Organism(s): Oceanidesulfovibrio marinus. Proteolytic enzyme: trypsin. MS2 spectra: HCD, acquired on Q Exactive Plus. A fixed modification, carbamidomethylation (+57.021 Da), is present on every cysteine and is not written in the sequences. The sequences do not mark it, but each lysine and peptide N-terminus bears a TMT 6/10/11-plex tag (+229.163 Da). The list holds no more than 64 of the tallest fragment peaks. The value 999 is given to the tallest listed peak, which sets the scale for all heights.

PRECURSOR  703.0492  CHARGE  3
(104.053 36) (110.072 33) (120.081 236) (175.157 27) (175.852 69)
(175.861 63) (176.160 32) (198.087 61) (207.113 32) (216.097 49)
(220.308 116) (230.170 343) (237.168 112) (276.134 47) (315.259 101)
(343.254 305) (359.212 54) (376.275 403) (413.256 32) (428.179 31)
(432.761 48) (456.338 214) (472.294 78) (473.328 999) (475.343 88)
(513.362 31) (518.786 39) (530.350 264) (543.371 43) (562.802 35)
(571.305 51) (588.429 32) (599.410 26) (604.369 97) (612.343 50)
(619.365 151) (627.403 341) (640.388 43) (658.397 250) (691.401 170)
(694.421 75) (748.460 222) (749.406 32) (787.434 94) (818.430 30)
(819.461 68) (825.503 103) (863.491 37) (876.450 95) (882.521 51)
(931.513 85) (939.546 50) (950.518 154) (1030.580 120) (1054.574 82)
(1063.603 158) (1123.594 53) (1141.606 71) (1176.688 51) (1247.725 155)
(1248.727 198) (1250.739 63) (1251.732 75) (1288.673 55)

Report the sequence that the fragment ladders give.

The 3+ precursor ion, m/z 703.0492, has neutral mass 2106.126 Da.

y series, read from the C-terminus, beginning at water plus a proton (19.018):
y1 376.275: +357.257 = K(+229.16)
y2 473.328: +97.053 = P
y3 604.369: +131.041 = M
y4 691.401: +87.032 = S
y5 819.461: +128.060 = Q
Going from the last y ion to the whole peptide (MH+): 1287.67 = a gap (residues unknown)

The b series goes from the N-terminus, and its starting value is a proton (1.007):
b1 343.254: +342.247 = L/I with the terminal +229.16
b2 456.338: +113.084 = L/I
b3 513.362: +57.024 = G
b4 627.403: +114.041 = N
b6 825.503: +198.100 = possibly P + T (order not shown)
b7 882.521: +57.018 = G
b8 939.546: +57.025 = G
b9 1054.574: +115.028 = D
b10 1141.606: +87.032 = S
b11 1288.673: +147.067 = F

That gives LLGN(198.100 Da)GGDSFQSMPK; these steps do not settle the rest. Each L may be isoleucine.

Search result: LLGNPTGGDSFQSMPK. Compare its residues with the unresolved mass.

198.100 = PT (calculated 198.100)
Calculated mass 2106.119 Da; observed 2106.126 Da.

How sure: high
Annotation: 473.328: y2 | 376.275: y1 | 230.170: cleaved tag | 627.403: b4 | 343.254: b1 | 120.081: F immonium | 456.338: b2 | 691.401: y4 | 237.168: y2^2 | 825.503: b6 | 315.259: a1 | 604.369: y3 | 1054.574: b9 | 1141.606: b10 | 819.461: y5 | 198.087: int QS-H2O | 1288.673: b11 | 1123.594: b10-H2O | 882.521: b7 | 939.546: b8 | 216.097: int QS | 276.134: int FQ | 104.053: M immonium | 428.179: int PTGGD | 513.362: b3 | 599.410: a4
Further peaks fit a co-eluting peptide: LLSDCLVK, charge 2, m/z 703.43; its peaks: 475.343: y2 | 543.371: b3 | 588.429: y3 | 658.397: b4 | 748.460: y4 | 818.430: b5 | 863.491: y5 | 931.513: b6 | 950.518: y6 | 1030.580: b7 | 1063.603: y7